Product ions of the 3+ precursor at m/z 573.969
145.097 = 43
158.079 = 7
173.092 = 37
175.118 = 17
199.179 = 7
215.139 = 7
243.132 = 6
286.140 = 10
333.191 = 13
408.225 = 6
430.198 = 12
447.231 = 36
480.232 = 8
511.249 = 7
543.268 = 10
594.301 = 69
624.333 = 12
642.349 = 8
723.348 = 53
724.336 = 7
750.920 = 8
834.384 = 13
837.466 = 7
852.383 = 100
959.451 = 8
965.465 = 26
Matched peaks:
y1 175.118
y3 333.191
y4 447.231
y5 594.301
y6 723.348
y7 852.383
y8 965.465
b2 173.092
b7 642.349
y4-NH3 430.198
y7-H2O 834.384
b6-H2O 511.249
b7-H2O 624.333
a2 145.097
IE-CO internal 215.139
IE internal 243.132
AVD internal 286.140
Top candidate: TAAVDALLIEQ[Deamidated]FNTGR [secure, 99%]
Mods: deamidation on Q11; Monoisotopic mass: 1718.8839 Da; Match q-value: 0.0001; Observed mass: 1718.885 Da; Order taken from the database: T1-A2, A3-L7, T14-G15

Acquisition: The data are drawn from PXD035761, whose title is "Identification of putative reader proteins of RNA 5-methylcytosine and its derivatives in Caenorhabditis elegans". Sample organism: Caenorhabditis elegans. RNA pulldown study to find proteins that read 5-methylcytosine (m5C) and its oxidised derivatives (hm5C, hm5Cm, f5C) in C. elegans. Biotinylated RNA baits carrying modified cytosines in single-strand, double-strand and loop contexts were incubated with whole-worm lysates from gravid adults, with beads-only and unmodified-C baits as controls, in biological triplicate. The sample: material: whole worm lysate, RNA bait pulldown; time: gravid adult; medium: NGM plates with E. coli HB101. Enzyme used for proteolysis: trypsin. MS/MS acquired on Q Exactive. These are deconvoluted peaks, so an ion of higher charge, the precursor included, can appear at its 1+ m/z.